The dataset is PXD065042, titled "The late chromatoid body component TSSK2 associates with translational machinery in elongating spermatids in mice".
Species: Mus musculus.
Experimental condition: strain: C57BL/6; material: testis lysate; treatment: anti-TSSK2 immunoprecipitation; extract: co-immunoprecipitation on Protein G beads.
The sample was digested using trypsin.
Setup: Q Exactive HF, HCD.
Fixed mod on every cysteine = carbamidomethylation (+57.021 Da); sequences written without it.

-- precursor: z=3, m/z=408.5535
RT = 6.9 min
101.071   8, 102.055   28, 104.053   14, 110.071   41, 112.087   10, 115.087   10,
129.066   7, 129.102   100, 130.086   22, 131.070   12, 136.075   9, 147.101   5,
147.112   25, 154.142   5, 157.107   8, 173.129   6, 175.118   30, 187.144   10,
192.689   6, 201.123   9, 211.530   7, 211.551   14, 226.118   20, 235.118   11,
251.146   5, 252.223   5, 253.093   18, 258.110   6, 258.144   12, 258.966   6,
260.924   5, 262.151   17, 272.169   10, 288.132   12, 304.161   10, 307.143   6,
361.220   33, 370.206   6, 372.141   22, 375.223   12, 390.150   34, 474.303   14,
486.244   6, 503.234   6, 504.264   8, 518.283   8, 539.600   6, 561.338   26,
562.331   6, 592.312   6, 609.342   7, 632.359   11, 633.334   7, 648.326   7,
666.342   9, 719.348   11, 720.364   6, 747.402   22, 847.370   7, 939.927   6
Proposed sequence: KNPHDASLVSR
Probability correct: 99%
Also possible: none found
Mods: none
Elemental formula: C51H86N18O17
Theoretical neutral mass: 1222.6418 Da
Bond coverage: 6 of 10
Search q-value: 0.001
Organism: Mus musculus
Precursor neutral mass: 1222.639 Da
Residues whose order the peaks leave open: K1-H4, D5-A6
Annotation: immonium H 110.071 | immonium R-NH3 112.087 | y1-H2O 157.107 | y1 175.118 | b2-NH3 226.118 | y2 262.151 | y5-H2O^2 272.169 | b5-NH3^2 288.132 | y3 361.220 | y4 474.303 | y5 561.338 | y7 747.402
Looks chimeric with: DHHISGAEVEK, charge 3, m/z 407.87; its peaks: y1 147.112 | b2 253.093 | y3 375.223 | b3 390.150 | b4 503.234 | y4 504.264 | b8 847.370